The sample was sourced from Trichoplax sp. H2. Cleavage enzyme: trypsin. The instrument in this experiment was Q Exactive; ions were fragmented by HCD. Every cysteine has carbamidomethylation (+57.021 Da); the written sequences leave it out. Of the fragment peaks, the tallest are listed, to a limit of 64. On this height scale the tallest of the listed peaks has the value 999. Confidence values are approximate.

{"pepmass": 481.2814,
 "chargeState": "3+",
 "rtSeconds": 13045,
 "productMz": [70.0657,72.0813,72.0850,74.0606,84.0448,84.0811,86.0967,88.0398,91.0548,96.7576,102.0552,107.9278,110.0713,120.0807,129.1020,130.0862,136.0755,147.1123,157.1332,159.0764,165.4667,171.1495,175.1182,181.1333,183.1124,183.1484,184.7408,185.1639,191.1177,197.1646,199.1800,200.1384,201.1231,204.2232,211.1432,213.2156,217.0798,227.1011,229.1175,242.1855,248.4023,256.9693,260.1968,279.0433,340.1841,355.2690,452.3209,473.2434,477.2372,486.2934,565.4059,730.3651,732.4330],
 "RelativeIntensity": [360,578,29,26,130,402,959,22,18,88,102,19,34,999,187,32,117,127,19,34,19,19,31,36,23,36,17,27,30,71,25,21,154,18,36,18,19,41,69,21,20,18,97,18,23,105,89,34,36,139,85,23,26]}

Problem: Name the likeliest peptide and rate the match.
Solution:
1) KIIPLFDEPELK, probability 0.99

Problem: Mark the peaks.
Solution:
120.0807	imm(F)
86.0967	imm(L/I)
84.0811	imm(K-NH3)
70.0657	imm(P)
129.1020	y1-H2O
486.2934	y4
84.0448	imm(E-H2O)
147.1123	y1
355.2690	b3
102.0552	imm(E)
260.1968	y2
452.3209	b4
565.4059	b5
227.1011	EP internal
211.1432	IP internal
183.1484	IP-CO internal
130.0862	y1-NH3
74.0606	y1^2
730.3651	y6
340.1841	PEL internal
88.0398	imm(D)
242.1855	b2

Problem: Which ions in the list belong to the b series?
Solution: b2, b3, b4 and b5.